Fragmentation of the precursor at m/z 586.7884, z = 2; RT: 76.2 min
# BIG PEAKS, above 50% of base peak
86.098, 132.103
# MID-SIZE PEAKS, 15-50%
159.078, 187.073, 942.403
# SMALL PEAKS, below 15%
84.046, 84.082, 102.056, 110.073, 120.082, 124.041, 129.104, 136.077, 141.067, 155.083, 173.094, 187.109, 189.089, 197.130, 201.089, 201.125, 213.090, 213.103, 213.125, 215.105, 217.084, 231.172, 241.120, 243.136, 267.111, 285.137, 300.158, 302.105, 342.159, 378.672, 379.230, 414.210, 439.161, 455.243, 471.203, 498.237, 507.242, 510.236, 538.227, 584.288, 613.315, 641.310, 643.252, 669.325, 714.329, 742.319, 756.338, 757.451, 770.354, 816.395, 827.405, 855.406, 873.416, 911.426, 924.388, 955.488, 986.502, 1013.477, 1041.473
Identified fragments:
Imm-L/I: 86.098
y1: 132.103
b2: 187.073
b9: 942.403
a2: 159.078
b10: 1041.473
internal HEGD: 439.161
Imm-E: 102.056
Imm-H: 110.073
y8-H2O: 855.406
y8: 873.416
y2: 231.172
Imm-F: 120.082
b6: 641.310
a10: 1013.477
internal GFH: 342.159
y9: 986.502
b7: 770.354
y6: 669.325
Imm-E-H2O: 84.046
internal GFHE: 471.203
internal HE: 267.111
internal EL: 243.136
b3: 300.158
internal LGFH: 455.243
b9-H2O: 924.388
internal DV-CO: 187.109
internal FH: 285.137
a6: 613.315
internal EGD: 302.105
y7: 816.395
internal DV: 215.105
Candidates:
- GELGFHEGDVI (confidence 99%)
Calculated mass: 1171.5510 Da; Precursor error: +9.6 ppm; Bond coverage: 8 of 10; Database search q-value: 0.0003; Taxon: Homo sapiens; Observed mass: 1171.562 Da

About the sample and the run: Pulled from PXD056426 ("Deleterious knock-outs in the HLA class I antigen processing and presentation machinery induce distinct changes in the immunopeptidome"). Taxon: Homo sapiens. Sample conditions: strain: HAP1; material: cultured cells; extract: HLA class I immunopeptides (W6/32 immunoprecipitation). No protease step here; the peptides were measured undigested. Tandem mass spectra were obtained on Q Exactive HF by means of HCD fragmentation.